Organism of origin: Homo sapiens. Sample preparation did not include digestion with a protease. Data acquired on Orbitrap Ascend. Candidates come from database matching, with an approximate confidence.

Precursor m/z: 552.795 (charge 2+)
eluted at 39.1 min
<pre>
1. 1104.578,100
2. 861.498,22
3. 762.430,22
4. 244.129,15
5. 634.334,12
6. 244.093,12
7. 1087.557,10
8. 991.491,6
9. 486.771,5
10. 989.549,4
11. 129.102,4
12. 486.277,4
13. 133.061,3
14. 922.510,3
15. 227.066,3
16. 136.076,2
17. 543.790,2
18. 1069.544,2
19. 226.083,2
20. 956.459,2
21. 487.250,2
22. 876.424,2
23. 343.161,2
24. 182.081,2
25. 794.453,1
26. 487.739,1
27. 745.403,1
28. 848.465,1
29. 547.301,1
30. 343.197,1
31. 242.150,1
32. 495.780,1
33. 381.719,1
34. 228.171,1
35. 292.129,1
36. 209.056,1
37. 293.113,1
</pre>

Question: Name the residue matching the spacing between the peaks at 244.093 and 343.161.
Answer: Taking the difference yields 99.068, in agreement with valine (V), residue mass 99.068.

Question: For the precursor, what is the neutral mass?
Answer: 1103.575 Da, the result of (m/z minus 1.00728) times 2.

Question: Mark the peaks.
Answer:
547.301: y4+
634.334: y5+
762.430: y6+
381.719: y6++
861.498: y7+
989.549: y8+
244.093: b2+
343.161: b3+
487.250: b8++
242.150: y2-H2O+
745.403: y6-NH3+
486.277: y8-H2O++
486.771: y8-NH3++
226.083: b2-H2O+
227.066: b2-NH3+
956.459: b8-NH3+
543.790: prec-H2O++
1104.578: prec+

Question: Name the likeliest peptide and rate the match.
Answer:
  DQVKSRMQL, probability 99%

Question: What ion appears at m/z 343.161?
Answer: At m/z 343.161 the ion is b3+, which denotes the first 3 residues (DQV), charge 1+.